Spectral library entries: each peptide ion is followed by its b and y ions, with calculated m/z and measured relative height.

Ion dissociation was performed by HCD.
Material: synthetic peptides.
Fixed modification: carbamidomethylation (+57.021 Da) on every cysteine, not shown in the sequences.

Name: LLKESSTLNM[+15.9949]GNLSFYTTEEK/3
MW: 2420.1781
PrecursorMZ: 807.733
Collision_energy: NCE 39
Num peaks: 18
147.113 63 y1
203.103 27 y3²⁺
227.175 25 b2
276.155 71 y2
355.270 13 b3
405.198 24 y3
484.313 34 b4
506.246 82 y4
571.345 11 b5
607.293 100 y5
658.377 7 b6
759.425 17 b7
770.357 67 y6
872.509 16 b8
917.425 44 y7
1004.457 63 y8
1117.541 23 y9
1288.606 15 y11

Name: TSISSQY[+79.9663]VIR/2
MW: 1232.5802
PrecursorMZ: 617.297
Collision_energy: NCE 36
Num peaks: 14
175.119 17 y1
189.087 22 b2
288.203 5 y2
302.171 2 b3
379.683 2 y5²⁺
387.271 6 y3
389.203 1 b4
423.199 4 y6²⁺
630.301 19 y4
758.360 10 y5
845.392 42 y6
932.424 100 y7
1045.508 15 y8
1132.540 3 y9

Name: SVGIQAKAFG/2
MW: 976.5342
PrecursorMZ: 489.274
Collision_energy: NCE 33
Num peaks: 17
187.108 100 b2
223.108 23 y2
244.129 91 b3
294.145 4 y3
311.171 17 y6²⁺
357.213 8 b4
367.713 3 y7²⁺
396.224 2 y8²⁺
422.240 54 y4
485.272 3 b5
493.277 55 y5
556.309 2 b6
621.336 48 y6
684.404 3 b7
734.420 6 y7
755.441 19 b8
791.441 42 y8